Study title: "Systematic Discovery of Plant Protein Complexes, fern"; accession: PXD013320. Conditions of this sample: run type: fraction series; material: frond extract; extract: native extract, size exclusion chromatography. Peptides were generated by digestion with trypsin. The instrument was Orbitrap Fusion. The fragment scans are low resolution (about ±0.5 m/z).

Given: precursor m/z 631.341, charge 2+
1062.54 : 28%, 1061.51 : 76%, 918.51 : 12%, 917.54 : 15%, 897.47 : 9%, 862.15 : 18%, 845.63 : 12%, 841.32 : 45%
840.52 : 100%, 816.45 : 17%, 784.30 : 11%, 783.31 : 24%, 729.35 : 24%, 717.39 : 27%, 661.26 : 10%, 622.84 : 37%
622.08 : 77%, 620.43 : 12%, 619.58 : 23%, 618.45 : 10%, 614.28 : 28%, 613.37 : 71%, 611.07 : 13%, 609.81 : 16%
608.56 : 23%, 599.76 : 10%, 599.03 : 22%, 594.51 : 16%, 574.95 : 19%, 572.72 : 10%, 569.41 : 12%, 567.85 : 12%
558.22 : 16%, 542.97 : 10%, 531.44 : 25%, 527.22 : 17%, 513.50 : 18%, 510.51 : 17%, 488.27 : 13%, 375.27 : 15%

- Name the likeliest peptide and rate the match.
  1. TVGSTVDNISIR (near certain, 99%)

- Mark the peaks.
  375.27 = y3, 488.27 = y4, 717.39 = y6, 816.45 = y7, 917.54 = y8, 1061.51 = y10, 531.44 = y10++, 527.22 = b6-H2O, 622.08 = precursor-H2O++, 1062.54 = y10 isotope